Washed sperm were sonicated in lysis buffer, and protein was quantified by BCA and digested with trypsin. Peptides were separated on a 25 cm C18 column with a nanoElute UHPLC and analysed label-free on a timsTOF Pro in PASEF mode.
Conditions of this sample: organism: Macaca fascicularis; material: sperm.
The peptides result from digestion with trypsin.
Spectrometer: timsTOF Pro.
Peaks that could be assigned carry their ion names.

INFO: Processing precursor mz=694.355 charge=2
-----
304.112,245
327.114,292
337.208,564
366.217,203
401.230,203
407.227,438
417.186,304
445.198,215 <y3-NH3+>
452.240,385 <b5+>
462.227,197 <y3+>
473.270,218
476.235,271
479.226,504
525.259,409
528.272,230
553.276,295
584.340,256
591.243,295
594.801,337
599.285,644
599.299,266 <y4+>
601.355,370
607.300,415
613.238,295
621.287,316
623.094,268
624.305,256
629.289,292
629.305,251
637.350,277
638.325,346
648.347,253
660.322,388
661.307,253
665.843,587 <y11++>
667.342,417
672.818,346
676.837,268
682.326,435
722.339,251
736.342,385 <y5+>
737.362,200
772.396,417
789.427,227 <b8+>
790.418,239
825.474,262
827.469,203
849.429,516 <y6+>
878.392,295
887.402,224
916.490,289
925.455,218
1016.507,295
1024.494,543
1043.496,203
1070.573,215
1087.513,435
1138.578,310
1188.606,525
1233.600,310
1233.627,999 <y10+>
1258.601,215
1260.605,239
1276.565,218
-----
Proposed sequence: GPPLSSLHHWEK (99%)
PTMs: none; Formula: C64H94N18O17; Monoisotopic mass: 1386.7044 Da; Matched intensity: 18%; Backbone bonds with an ion: 7 of 11; Peptide ends: one end was not made by the enzyme